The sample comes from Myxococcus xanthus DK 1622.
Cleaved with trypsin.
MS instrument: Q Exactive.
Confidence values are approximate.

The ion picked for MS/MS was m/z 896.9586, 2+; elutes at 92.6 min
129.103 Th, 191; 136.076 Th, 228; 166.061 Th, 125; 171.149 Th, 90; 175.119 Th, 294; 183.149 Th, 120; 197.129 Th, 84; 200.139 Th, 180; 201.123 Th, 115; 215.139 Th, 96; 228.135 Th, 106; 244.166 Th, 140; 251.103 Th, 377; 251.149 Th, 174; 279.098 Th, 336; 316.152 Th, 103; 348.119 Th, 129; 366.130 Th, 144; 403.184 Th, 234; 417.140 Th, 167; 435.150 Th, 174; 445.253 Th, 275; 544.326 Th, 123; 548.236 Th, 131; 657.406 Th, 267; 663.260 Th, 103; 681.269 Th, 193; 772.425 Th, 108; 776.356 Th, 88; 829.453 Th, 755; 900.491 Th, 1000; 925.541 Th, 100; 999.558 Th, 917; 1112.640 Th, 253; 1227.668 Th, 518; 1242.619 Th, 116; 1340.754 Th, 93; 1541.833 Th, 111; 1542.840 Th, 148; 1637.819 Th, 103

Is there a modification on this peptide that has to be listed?
No, there is none to report.

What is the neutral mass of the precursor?
1791.903 Da, found by subtracting 1.00728 from the m/z and multiplying the difference by 2.

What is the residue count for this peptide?
Peptide length = 17 residues.

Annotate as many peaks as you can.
{"175.12": "y1 +R", "445.25": "y4 +GNV", "544.33": "y5 +V", "657.41": "y6 +L", "772.43": "y7 +D", "829.45": "y8 +G", "900.49": "y9 +A", "999.56": "y10 +V", "1112.64": "y11 +I", "1227.67": "y12 +D", "1340.75": "y13 +L", "279.10": "b2 +DY", "366.13": "b3 +S", "681.27": "b6 +SLD", "348.12": "b3-H2O", "435.15": "b4-H2O", "548.24": "b5-H2O", "663.26": "b6-H2O", "251.10": "a2", "201.12": "int. SL", "228.14": "int. VAG", "316.15": "int. SLD", "403.18": "int. SSLD", "136.08": "immonium Y"}

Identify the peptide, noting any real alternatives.
DYSSLDIVAGDLVGNVR
Confidence: 99%

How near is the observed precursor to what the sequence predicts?
m/z calculated: 896.9574. Resulting error: +1.3 ppm.